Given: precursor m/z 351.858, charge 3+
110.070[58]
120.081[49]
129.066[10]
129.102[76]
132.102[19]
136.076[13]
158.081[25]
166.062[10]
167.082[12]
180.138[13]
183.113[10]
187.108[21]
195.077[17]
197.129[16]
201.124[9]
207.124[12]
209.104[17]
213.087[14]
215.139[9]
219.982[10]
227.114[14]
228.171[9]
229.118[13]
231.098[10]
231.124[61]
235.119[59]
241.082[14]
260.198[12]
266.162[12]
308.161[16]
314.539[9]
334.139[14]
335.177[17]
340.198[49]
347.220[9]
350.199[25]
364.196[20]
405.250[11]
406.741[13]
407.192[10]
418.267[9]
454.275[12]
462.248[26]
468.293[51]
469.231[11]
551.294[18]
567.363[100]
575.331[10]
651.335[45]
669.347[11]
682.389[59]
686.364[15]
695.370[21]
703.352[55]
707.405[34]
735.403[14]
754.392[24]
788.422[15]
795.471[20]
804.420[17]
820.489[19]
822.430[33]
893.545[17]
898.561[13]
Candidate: EELDVKHAL
P(correct): 0.99
Lower-ranked matches: none close
Elemental formula: C46H76N12O16 | Calculated monoisotopic mass: 1052.5502 Da | Explained intensity: 26% | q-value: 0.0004 | Source protein: Structural maintenance of chromosomes protein 6 (SMC6, Q96SB8) | Species: Homo sapiens | Residues whose order the peaks leave open: H7-A8
What each peak is: 132.102 is y(1); 340.198 is y(3); 468.293 is y(4); 567.363 is y(5); 682.389 is y(6); 795.471 is y(7); 241.082 is b(2)-H2O; 231.098 is a(2); 110.070 is imm. H

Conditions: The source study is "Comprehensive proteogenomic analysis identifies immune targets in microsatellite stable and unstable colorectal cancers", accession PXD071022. Taxonomy: Homo sapiens. Sample conditions: material: primary tumor tissue (large intestine); clinical group: colorectal adenocarcinoma; extract: HLA class I peptides (W6/32 immunoprecipitation). Prep note: protease digestion skipped. Analysis was carried out on Orbitrap Ascend.